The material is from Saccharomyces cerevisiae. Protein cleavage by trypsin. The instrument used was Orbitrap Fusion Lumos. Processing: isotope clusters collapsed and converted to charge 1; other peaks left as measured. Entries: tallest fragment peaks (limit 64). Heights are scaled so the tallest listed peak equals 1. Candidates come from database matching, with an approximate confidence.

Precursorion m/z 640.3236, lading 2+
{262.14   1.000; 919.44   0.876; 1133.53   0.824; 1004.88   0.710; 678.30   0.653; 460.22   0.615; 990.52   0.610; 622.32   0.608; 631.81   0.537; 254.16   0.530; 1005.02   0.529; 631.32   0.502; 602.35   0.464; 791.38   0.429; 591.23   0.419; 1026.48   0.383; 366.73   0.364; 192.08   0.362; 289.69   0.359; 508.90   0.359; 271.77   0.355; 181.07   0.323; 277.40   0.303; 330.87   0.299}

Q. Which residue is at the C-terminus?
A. Lysine, K.

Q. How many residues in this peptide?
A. 11 residues in total.

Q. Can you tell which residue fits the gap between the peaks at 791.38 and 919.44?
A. The gap comes to 128.06. The residue that fits is glutamine (Q), residue mass 128.06.

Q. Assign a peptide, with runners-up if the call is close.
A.
1. RPHGDDLQVDK	98%

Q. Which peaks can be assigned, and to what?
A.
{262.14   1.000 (y2); 919.44   0.876 (b8); 1133.53   0.824 (b10); 1004.88   0.710 (n/a); 678.30   0.653 (b6); 460.22   0.615 (b8(2+)); 990.52   0.610 (n/a); 622.32   0.608 (n/a); 631.81   0.537 (parent-17(2+)); 254.16   0.530 (b2); 1005.02   0.529 (n/a); 631.32   0.502 (parent-18(2+)); 602.35   0.464 (y5); 791.38   0.429 (b7); 591.23   0.419 (n/a); 1026.48   0.383 (y9); 366.73   0.364 (n/a); 192.08   0.362 (n/a); 289.69   0.359 (n/a); 508.90   0.359 (n/a); 271.77   0.355 (n/a); 181.07   0.323 (n/a); 277.40   0.303 (n/a); 330.87   0.299 (n/a)}

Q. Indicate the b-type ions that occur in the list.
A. b2, b6, b7, b8 and b10.

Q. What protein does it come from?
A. Uncharacterized glycosyl hydrolase YBR056W (YBR056W, P38081), residues 402 to 412.

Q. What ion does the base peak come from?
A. That peak, m/z 262.14, is y2: the last 2 residues (DK), charge 1+.